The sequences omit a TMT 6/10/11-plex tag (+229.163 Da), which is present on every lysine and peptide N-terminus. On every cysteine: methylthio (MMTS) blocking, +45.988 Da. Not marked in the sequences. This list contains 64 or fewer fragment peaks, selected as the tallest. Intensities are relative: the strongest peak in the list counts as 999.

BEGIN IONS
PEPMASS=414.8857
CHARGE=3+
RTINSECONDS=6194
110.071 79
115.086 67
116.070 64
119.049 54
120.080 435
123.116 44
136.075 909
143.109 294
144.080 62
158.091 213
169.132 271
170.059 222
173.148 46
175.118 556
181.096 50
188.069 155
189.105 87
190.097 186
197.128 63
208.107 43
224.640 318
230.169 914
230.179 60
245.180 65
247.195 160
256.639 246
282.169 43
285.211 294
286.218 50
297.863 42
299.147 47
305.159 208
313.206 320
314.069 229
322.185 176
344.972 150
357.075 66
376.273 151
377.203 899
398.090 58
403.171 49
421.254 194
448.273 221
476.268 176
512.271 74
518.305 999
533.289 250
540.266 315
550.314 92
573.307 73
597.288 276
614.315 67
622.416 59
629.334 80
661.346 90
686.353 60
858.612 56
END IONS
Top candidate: M(ox)YGQPVFR
Probability correct: 0.99
Formula: C54[13C]4H88N13[15N]O14S; Calculated monoisotopic mass: 1241.6430 Da; Intensity explained: 62%; Observed mass: 1241.635 Da
Assignments: y_4 at 518.305; whole tag at 230.169; Y immonium at 136.075; b_1 at 377.203; y_1 at 175.118; F immonium at 120.080; b_2 at 540.266; b_3 at 597.288; int(PV-CO) at 169.132; b_3-CH4SO at 533.289; y_1-NH3 at 158.091; y_2-NH3 at 305.159; y_3 at 421.254; b_2-CH4SO at 476.268; y_2 at 322.185; b_4-CH4SO at 661.346; y_5-NH3 at 629.334; a_2 at 512.271; int(PV) at 197.128; y_6-NH3 at 686.353

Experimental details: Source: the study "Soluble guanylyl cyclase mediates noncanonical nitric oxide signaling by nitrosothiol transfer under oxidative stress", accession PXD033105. The study's record names Mus musculus and Rattus norvegicus. enzyme=trypsin. Measurements were performed with Q Exactive HF as the instrument.